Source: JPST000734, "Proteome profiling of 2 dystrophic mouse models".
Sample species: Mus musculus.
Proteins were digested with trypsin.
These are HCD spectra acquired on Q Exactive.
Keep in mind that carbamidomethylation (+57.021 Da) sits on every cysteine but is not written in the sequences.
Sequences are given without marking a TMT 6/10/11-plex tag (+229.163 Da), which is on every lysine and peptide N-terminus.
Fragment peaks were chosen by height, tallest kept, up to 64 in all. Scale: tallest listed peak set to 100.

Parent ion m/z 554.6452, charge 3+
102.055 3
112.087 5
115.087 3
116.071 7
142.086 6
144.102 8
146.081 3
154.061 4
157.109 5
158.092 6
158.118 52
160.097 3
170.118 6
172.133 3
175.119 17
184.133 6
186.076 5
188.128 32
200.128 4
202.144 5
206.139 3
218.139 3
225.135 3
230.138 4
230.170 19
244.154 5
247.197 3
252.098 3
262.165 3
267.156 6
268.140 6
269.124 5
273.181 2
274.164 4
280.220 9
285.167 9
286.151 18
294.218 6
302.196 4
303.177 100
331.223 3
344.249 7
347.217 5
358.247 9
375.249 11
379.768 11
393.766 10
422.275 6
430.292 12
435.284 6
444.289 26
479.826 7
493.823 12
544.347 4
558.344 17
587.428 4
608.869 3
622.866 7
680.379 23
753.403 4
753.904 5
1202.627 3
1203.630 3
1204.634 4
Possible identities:
1. KQATVEEDQR	0.99
Explained intensity: 51%; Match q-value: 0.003; Peptide ends: one end was not made by the enzyme
Ions assigned: 175.119 y1, 303.177 y2, 587.428 b1, 294.218 b1 2+, 358.247 b2 2+, 393.766 b3 2+, 444.289 b4 2+, 493.823 b5 2+, 558.344 b6 2+, 622.866 b7 2+, 680.379 b8 2+, 157.109 y1-H2O, 158.092 y1-NH3, 285.167 y2-H2O, 286.151 y2-NH3, 435.284 b4-H2O 2+, 102.055 imm. E, 112.087 imm. R-NH3, 230.170 whole tag